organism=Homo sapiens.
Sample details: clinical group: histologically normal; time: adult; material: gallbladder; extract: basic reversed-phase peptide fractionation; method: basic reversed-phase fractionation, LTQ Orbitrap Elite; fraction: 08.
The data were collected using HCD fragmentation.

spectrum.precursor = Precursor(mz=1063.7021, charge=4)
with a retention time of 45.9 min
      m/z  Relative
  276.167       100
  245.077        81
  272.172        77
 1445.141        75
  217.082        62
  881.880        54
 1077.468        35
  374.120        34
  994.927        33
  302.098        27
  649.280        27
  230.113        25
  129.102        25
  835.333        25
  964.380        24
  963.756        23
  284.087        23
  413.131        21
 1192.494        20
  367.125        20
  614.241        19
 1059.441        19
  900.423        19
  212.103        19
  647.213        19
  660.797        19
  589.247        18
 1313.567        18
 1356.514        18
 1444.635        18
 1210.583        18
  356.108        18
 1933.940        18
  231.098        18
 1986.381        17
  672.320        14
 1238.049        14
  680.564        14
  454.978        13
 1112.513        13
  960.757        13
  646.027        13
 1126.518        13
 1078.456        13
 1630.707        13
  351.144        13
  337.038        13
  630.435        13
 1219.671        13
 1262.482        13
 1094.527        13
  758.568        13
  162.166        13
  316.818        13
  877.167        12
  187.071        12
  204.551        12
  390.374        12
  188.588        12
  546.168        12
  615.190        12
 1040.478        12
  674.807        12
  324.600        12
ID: DEEGDTQTEETQPSETKEVEPEPTEDKDLEADEEDTR selected as M+1 (0.75); else DEEGDTQTEETQ[Deamidated]PSETKEVEPEPTEDKDLEADEEDTR (0.05); else DEEGDTQ[Deamidated]TEETQPSETKEVEPEPTEDKDLEADEEDTR (0.05)
Species: Homo sapiens
Precursor neutral mass: 4250.779 Da (M+1 peak)
Assignments (top candidate): 187.071 internal EG, 212.103 internal TQ-H2O, 217.082 a2, 230.113 internal TQ, 231.098 internal TE, 245.077 b2, 276.167 y2, 284.087 internal EGD-H2O, 302.098 internal EGD, 356.108 b3-H2O, 374.120 b3, 413.131 b4-H2O, 546.168 b5, 647.213 b6, 649.280 y5, 660.797 y11^2+, 672.320 internal PSETKE, 835.333 y7, 881.880 y15^2+, 964.380 y8, 994.927 y17^2+, 1059.441 y18^2+, 1077.468 y9, 1192.494 y10, 1444.635 y25^2+, 1445.141 y25^2+ 13C